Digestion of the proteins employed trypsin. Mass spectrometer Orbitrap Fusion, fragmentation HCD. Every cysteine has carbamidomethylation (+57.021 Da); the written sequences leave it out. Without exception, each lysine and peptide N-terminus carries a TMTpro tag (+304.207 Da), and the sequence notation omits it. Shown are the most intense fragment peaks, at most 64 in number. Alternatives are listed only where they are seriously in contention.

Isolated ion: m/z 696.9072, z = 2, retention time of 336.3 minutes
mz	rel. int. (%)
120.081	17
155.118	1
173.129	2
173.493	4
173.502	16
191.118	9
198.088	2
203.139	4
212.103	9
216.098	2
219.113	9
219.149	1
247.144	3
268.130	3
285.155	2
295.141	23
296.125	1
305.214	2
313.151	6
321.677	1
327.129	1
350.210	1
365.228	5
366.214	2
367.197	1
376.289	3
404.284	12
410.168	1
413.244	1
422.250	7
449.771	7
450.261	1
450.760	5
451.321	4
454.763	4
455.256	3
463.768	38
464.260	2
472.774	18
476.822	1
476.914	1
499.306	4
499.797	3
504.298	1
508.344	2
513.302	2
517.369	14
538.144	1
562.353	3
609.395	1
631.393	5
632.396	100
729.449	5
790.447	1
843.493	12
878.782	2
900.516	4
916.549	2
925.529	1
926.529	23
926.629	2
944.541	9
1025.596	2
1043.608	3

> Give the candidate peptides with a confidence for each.
VLDPNTVFAL
Match confidence: almost certain, 99%
Alternatives: nothing close

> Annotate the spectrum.
120.081 is F immonium | 191.118 is internal-FA-CO | 198.088 is internal-NT-H2O | 203.139 is y2 | 212.103 is internal-PN | 216.098 is internal-NT | 219.113 is internal-FA | 219.149 is internal-VF-CO | 247.144 is internal-VF | 295.141 is internal-PNT-H2O | 305.214 is tag ion | 313.151 is internal-PNT | 327.129 is internal-DPN | 350.210 is y3 | 376.289 is a1 | 404.284 is b1 | 517.369 is b2 | 632.396 is b3 | 729.449 is b4 | 843.493 is b5 | 916.549 is a6 | 926.529 is b6-H2O | 944.541 is b6 | 1025.596 is b7-H2O | 1043.608 is b7

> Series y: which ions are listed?
y2 and y3.